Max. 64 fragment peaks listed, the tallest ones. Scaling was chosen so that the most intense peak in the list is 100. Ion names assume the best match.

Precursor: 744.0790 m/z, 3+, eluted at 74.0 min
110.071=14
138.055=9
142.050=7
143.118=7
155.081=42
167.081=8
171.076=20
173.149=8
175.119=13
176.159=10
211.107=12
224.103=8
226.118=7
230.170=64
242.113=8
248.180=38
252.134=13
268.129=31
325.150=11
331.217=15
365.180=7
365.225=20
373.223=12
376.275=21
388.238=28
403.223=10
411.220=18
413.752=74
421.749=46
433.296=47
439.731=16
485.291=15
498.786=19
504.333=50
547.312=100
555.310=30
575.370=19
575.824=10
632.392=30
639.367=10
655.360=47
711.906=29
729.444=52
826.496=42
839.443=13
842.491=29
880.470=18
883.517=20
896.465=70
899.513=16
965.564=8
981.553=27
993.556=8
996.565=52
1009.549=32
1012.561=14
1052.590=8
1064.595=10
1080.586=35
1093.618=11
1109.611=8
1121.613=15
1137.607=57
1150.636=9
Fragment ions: 376.275 [y1 +K(tmt)], 433.296 [y2 +G], 504.333 [y3 +A], 575.370 [y4 +A], 632.392 [y5 +G], 729.444 [y6 +P], 365.225 [y6^2], 826.496 [y7 +P], 413.752 [y7^2], 883.517 [y8 +G], 996.565 [y9 +P(ox)], 498.786 [y9^2], 1093.618 [y10 +P], 547.312 [y10^2], 1150.636 [y11 +G], 575.824 [y11^2], 331.217 [b1 +(tmt)-T], 388.238 [b2 +G], 485.291 [b3 +P], 655.360 [b5 +P(ox)G], 839.443 [b7 +PS], 896.465 [b8 +G], 1009.549 [b9 +I], 1080.586 [b10 +A], 1137.607 [b11 +G], 981.553 [a9], 1052.590 [a10], 1109.611 [a11], 155.081 [int. GP], 171.076 [int. P(ox)G], 211.107 [int. PP(ox)], 224.103 [int. GPS-H2O], 226.118 [int. AGP], 242.113 [int. GPS], 252.134 [int. GPP], 268.129 [int. GPP(ox)], 325.150 [int. GPP(ox)G], 365.180 [int. PP(ox)GP], 230.170 [cleaved tag]
Peptide call: (tmt)-TGPP(ox)GPSGIAGPP(ox)GPPGAAGK(tmt) - 70%

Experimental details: This sample is of Mus musculus origin. Sample details: material: primary lung fibroblasts; tmt channels: control, hypoosmotic, hyperosmotic, low temperature, high temperature (duplicates) mixed in one run. The protein sample was treated with trypsin for digestion. Fragment spectra were generated by HCD and measured on Q Exactive.